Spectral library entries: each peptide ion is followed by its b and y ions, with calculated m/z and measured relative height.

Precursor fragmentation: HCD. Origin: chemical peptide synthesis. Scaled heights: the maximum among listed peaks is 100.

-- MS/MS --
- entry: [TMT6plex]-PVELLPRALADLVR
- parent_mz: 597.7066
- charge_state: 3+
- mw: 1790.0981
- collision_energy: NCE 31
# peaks
702.924 | 100.0 b11++
809.000 | 34.0 b13++
387.271 | 33.0 y3
618.893 | 32.0 y11++
759.466 | 31.0 b12++
555.334 | 20.0 b3
175.119 | 19.0 y1
668.418 | 13.0 b4
517.832 | 7.0 b7++
757.457 | 7.0 y7
573.336 | 4.0 y5
505.809 | 3.0 y9++
686.420 | 3.0 y6
732.948 | 3.0 y13++
426.291 | 2.0 b2
645.411 | 2.0 b10++
683.414 | 2.0 y12++
502.298 | 1.0 y4
553.350 | 1.0 b8++
609.892 | 1.0 b9++

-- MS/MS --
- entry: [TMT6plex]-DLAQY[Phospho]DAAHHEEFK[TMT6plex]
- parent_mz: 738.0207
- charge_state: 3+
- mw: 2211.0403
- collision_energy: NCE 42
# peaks
376.276 | 100.0 y1
781.429 | 76.0 y4
345.197 | 73.0 b1
652.387 | 67.0 y3
1015.434 | 65.0 b6
529.318 | 58.0 b3
657.377 | 58.0 b4
458.281 | 49.0 b2
523.344 | 47.0 y2
1086.471 | 42.0 b7
459.748 | 39.0 y5++
918.488 | 39.0 y5
1157.508 | 30.0 b8
528.277 | 14.0 y6++
900.407 | 14.0 b5
647.787 | 8.0 b9++

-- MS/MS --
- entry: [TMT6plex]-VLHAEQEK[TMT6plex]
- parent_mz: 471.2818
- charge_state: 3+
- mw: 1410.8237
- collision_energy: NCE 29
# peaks
290.194 | 100.0 b3++
390.234 | 50.0 b5++
505.318 | 50.0 y2
633.377 | 42.0 y3
442.323 | 41.0 b2
325.713 | 39.0 b4++
376.276 | 36.0 y1
762.419 | 33.0 y4
579.382 | 30.0 b3
454.264 | 28.0 b6++
833.457 | 14.0 y5
518.785 | 10.0 b7++
650.419 | 8.0 b4
329.239 | 6.0 b1
317.192 | 5.0 y3++
779.461 | 5.0 b5

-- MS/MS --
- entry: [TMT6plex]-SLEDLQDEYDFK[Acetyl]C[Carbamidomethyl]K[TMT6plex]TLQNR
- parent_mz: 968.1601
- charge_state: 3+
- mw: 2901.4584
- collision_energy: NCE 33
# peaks
733.411 | 100.0 y9++
674.356 | 71.0 b4
936.977 | 43.0 y12++
317.202 | 26.0 b1
1030.525 | 26.0 b7
559.329 | 23.0 b3
175.119 | 22.0 y1
1115.062 | 20.0 y15++
430.286 | 16.0 b2
787.440 | 16.0 b5
872.456 | 14.0 y11++
915.498 | 14.0 b6
417.220 | 12.0 y3
289.162 | 11.0 y2
631.352 | 11.0 y5
1437.658 | 11.0 b10
530.305 | 10.0 y4
659.877 | 9.0 y8++
1159.568 | 9.0 b8
574.824 | 8.0 y7++
790.924 | 7.0 y10++
1148.641 | 7.0 y7
994.491 | 6.0 y13++
1364.681 | 6.0 b18++
494.809 | 5.0 y6++
1172.576 | 5.0 y16++
988.610 | 4.0 y6
1136.564 | 4.0 b14++
1293.639 | 4.0 y18++
1058.520 | 3.0 y14++
1187.088 | 3.0 b15++
1237.097 | 3.0 y17++
1307.659 | 3.0 b17++
1318.746 | 3.0 y8
1243.630 | 2.0 b16++
1322.631 | 2.0 b9
1465.815 | 1.0 y9

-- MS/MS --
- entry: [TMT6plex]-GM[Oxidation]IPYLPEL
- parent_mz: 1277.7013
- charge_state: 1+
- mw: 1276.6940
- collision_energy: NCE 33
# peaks
920.511 | 100.0 b6
547.311 | 97.1 b3
807.427 | 87.0 b5
434.227 | 79.7 b2
358.197 | 65.2 y3
731.397 | 20.3 y6
471.281 | 13.0 y4
287.192 | 8.7 b1
644.364 | 7.2 b4
1146.607 | 7.2 b8
844.482 | 2.9 y7

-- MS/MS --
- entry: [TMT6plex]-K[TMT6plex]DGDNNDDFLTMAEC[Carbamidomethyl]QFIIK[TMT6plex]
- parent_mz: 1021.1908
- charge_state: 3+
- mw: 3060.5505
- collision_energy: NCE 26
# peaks
796.901 | 100.0 b10++
847.425 | 100.0 b11++
489.360 | 95.2 y2
376.276 | 90.5 y1
948.464 | 90.5 b13++
1012.985 | 85.7 b14++
666.825 | 81.0 b8++
912.946 | 76.2 b12++
602.444 | 61.9 y3
749.512 | 57.1 y4
609.312 | 52.4 b7++
740.359 | 52.4 b9++
1237.681 | 42.8 y8
1166.644 | 38.1 y7
437.755 | 33.3 b4++
1037.602 | 33.3 y6
351.731 | 28.6 b2++
1157.030 | 28.6 b16++
988.546 | 23.8 b5
1230.564 | 23.8 b17++
1287.106 | 23.8 b18++

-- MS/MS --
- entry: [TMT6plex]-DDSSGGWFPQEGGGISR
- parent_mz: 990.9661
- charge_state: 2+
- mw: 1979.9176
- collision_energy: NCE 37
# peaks
460.224 | 100.0 b2
900.453 | 96.0 y9
934.410 | 79.0 b7
546.299 | 76.0 y6
748.331 | 68.0 b6
1081.479 | 67.0 b8
175.119 | 42.0 y1
345.197 | 42.0 b1
1521.708 | 38.0 y15
1047.522 | 31.0 y10
691.310 | 24.0 b5
547.256 | 21.0 b3
634.288 | 18.0 b4
1347.644 | 15.0 y13
675.342 | 14.0 y7
1636.735 | 14.0 y16
1434.676 | 12.0 y14
1290.623 | 11.0 y12
262.151 | 10.0 y2
1435.633 | 10.0 b11
1233.601 | 9.0 y11
489.278 | 8.0 y5
803.401 | 7.0 y8
432.257 | 6.0 y4
1306.590 | 5.0 b10
1806.813 | 4.0 b16
375.235 | 3.0 y3
1178.532 | 2.0 b9
1492.654 | 2.0 b12
1549.676 | 2.0 b13
1606.697 | 2.0 b14
450.730 | 1.0 y9++

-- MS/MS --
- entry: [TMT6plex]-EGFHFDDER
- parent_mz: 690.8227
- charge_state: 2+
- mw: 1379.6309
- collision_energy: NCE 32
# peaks
304.162 | 100.0 y2
1077.484 | 54.0 b7
175.119 | 32.0 y1
419.188 | 27.0 y3
962.457 | 21.0 b6
563.303 | 18.0 b3
700.362 | 16.0 b4
1022.433 | 15.0 y8
539.246 | 13.0 b7++
359.213 | 12.0 b1
1206.526 | 9.0 b8
481.732 | 8.0 b6++
350.684 | 7.0 b4++
416.234 | 7.0 b2
818.343 | 6.0 y6
847.430 | 5.0 b5
603.767 | 4.0 b8++
681.284 | 4.0 y5
424.219 | 2.0 b5++
534.215 | 2.0 y4
965.411 | 2.0 y7